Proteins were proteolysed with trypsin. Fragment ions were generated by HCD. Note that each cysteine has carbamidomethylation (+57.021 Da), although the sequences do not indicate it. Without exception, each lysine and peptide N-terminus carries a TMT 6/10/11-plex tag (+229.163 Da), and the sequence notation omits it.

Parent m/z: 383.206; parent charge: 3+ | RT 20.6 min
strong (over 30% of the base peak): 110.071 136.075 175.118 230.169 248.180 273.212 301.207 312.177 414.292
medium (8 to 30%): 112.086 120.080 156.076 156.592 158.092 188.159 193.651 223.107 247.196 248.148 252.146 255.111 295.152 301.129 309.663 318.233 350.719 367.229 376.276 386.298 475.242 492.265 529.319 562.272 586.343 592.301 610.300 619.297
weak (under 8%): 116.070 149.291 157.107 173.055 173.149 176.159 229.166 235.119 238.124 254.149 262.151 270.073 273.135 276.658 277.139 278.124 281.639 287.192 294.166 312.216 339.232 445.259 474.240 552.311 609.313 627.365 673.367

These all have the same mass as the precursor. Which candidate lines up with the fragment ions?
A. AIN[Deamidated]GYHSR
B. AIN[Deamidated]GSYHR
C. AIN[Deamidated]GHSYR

B.

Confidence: 99%
Ions assigned:
* 175.118 = y1+ +R
* 312.177 = y2+ +H
* 156.592 = y2++
* 475.242 = y3+ +Y
* 238.124 = y3++
* 562.272 = y4+ +S
* 281.639 = y4++
* 619.297 = y5+ +G
* 301.207 = b1+ +A
* 414.292 = b2+ +I
* 529.319 = b3+ +N[Deamidated]
* 586.343 = b4+ +G
* 673.367 = b5+ +S
* 157.107 = y1-H2O+
* 158.092 = y1-NH3+
* 294.166 = y2-H2O+
* 295.152 = y2-NH3+
* 273.212 = a1+
* 386.298 = a2+
* 173.055 = internal N[Deamidated]G
* 273.135 = internal YH-CO
* 301.129 = internal YH
* 110.071 = immonium H
* 112.086 = immonium R-NH3
* 136.075 = immonium Y
* 230.169 = intact tag